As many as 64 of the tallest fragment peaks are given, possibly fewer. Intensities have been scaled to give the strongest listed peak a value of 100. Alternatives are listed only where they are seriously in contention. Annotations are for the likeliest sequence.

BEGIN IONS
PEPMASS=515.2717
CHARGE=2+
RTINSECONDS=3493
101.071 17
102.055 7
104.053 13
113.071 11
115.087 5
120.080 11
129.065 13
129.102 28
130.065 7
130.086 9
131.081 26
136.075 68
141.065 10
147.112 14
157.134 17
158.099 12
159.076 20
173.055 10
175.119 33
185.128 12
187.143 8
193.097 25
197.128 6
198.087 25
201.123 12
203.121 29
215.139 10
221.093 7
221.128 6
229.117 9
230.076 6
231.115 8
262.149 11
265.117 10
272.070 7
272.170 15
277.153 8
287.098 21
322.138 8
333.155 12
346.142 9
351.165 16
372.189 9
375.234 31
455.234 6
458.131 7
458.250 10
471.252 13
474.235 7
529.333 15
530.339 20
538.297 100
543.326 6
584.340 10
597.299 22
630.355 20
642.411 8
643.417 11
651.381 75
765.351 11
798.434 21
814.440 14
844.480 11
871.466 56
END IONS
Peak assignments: 538.297 = y4, 651.381 = y5, 136.075 = imm. Y, 871.466 = y7, 175.119 = y1, 375.234 = y3, 131.081 = a2, 193.097 = int. GY-CO, 198.087 = b3-H2O, 159.076 = b2, 814.440 = y6, 201.123 = int. LS, 262.149 = y2, 141.065 = b2-H2O, 277.153 = int. YL, 322.138 = int. TGY, 221.093 = int. GY, 474.235 = b5-H2O
Putative peptide: GTGYLYLSR (0.99)
Formula: C47H72N12O14
Neutral mass: 1028.529 Da
Residues the ladder does not order: G1-T2

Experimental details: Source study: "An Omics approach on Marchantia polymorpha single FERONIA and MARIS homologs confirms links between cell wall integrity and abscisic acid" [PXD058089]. The biological material was derived from Marchantia polymorpha. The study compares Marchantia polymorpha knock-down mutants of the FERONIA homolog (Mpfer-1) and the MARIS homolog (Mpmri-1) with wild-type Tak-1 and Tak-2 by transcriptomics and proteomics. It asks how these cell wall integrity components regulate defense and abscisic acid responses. The sample: run type: fraction series; material: thallus with rhizoids; pooled conditions: Tak-1, Tak-2, Mpfer-1, Mpmri-1; extract: strong cation exchange fractionation; fraction: SCX fraction 6. Proteins were subjected to digestion with trypsin. Acquired on Q Exactive Plus with HCD.